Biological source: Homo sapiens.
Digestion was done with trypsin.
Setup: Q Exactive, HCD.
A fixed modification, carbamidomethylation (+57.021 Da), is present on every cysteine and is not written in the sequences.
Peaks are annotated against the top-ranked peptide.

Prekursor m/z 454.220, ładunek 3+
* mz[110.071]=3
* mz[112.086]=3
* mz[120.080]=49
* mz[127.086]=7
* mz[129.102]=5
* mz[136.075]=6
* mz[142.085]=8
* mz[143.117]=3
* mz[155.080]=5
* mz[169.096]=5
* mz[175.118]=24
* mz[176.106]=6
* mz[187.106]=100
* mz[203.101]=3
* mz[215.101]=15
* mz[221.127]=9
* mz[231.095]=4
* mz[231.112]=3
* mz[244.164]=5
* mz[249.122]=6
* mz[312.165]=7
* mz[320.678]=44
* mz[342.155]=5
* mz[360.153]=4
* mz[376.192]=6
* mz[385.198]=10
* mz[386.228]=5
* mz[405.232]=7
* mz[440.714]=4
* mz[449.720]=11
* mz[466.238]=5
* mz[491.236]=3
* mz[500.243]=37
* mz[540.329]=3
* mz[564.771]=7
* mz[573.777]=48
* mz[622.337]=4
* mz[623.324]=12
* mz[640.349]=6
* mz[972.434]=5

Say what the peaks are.
175.118 y1 +R
640.349 y5
320.678 y5²⁺
385.198 y6²⁺ +E
449.720 y7²⁺ +E
500.243 y8²⁺ +T
573.777 y9²⁺ +F
215.101 b2 +DV
622.337 y5-H2O
623.324 y5-NH3
312.165 y5-NH3²⁺
376.192 y6-H2O²⁺
440.714 y7-H2O²⁺
491.236 y8-H2O²⁺
564.771 y9-H2O²⁺
187.106 a2
203.101 int. TE-CO
221.127 int. FT-CO
231.095 int. TE
231.112 int. FT-H2O
249.122 int. FT
466.238 int. PPRD
112.086 R-NH3 immonium
120.080 F immonium

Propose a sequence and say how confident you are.
1) DVFTEEPPRDR 99%

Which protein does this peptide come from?
D-3-phosphoglycerate dehydrogenase (PHGDH, O43175), residues 260 to 270.

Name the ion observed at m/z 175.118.
m/z 175.118, ion y1, the last residue (R), charge 1+.

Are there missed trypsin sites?
No cut occurred after R9, so the count is 1.